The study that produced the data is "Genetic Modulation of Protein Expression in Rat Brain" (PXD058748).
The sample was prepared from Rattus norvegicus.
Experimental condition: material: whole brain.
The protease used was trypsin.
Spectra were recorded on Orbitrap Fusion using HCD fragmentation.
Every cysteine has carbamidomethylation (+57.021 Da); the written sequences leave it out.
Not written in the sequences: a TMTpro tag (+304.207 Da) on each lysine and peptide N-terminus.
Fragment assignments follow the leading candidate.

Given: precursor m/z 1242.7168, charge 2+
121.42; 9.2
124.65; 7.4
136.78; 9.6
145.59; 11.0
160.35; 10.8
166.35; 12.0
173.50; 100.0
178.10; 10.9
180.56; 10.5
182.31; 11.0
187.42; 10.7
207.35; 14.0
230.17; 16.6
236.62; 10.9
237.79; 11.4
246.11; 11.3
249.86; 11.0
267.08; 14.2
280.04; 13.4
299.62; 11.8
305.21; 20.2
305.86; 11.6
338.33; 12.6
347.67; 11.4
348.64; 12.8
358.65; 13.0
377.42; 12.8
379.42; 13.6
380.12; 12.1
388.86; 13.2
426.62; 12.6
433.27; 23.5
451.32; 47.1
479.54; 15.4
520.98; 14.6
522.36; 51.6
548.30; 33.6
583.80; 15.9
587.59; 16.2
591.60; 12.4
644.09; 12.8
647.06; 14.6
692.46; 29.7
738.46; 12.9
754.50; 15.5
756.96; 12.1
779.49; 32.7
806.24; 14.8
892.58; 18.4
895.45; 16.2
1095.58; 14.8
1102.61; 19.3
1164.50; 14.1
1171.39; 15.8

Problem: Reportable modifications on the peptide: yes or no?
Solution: Yes, this peptide carries oxidation on M3.

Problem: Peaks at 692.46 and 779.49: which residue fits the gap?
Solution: For a gap of 87.03, the match is serine (S), with residue mass 87.03.

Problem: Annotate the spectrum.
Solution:
  451.32 y1 +K
  522.36 y2 +A
  692.46 y4 +GL
  779.49 y5 +S
  892.58 y6 +L
  433.27 b1 +Q
  548.30 b2 +D
  895.45 b5 +M[Oxidation]SI
  1095.58 b7 +SL
  1102.61 b8-CH4SO
  305.21 intact tag

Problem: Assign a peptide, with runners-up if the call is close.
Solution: QDM[Oxidation]SISLAALELLSGLAK
Confidence: very high

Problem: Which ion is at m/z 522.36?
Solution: At m/z 522.36 the ion is y2, which denotes the last 2 residues (AK), charge 1+.

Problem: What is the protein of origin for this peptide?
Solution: Ral GTPase-activating protein subunit beta (Ralgapb, P86410), residues 765 to 782 (shared; other genes: 1).

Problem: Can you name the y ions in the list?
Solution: y1, y2, y4, y5 and y6.

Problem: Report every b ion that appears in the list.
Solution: b1, b2, b5 and b7.